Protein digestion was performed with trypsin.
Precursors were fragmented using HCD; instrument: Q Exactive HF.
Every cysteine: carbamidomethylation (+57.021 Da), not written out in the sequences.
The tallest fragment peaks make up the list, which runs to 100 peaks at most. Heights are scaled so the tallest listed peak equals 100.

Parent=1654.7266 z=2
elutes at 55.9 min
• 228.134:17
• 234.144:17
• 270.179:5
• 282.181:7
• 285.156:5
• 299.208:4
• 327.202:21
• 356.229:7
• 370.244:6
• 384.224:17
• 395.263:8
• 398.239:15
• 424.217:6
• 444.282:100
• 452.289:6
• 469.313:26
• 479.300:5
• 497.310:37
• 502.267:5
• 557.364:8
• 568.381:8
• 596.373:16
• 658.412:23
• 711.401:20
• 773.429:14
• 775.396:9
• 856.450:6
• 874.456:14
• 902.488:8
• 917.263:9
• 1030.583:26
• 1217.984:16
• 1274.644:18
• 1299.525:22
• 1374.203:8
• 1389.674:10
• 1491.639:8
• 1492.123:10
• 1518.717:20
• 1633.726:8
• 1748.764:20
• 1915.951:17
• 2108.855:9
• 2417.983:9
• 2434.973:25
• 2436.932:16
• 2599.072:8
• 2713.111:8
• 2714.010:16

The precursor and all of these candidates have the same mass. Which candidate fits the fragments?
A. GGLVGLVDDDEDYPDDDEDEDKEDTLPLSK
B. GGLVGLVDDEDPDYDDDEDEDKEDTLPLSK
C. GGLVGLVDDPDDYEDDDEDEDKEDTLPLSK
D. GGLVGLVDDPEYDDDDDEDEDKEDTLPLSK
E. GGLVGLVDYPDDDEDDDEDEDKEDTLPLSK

Option: E; peptide: GGLVGLVDYPDDDEDDDEDEDKEDTLPLSK.

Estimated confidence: confident
Peak annotations: 228.134 [b(3)] | 234.144 [y(2)] | 270.179 [internal-GLV] | 299.208 [a(4)] | 327.202 [b(4)] | 356.229 [a(5)] | 384.224 [b(5)] | 444.282 [y(4)] | 469.313 [a(6)] | 479.300 [b(6)-18] | 497.310 [b(6)] | 557.364 [y(5)] | 568.381 [a(7)] | 596.373 [b(7)] | 658.412 [y(6)] | 711.401 [b(8)] | 773.429 [y(7)] | 856.450 [b(9)-18] | 874.456 [b(9)] | 902.488 [y(8)] | 1030.583 [y(9)] | 1217.984 [y(21)^2+] | 1274.644 [y(11)] | 1299.525 [y(22)^2+] | 1389.674 [y(12)] | 1491.639 [y(26)^2+] | 1518.717 [y(13)] | 1633.726 [y(14)] | 1748.764 [y(15)] | 2434.973 [y(21)]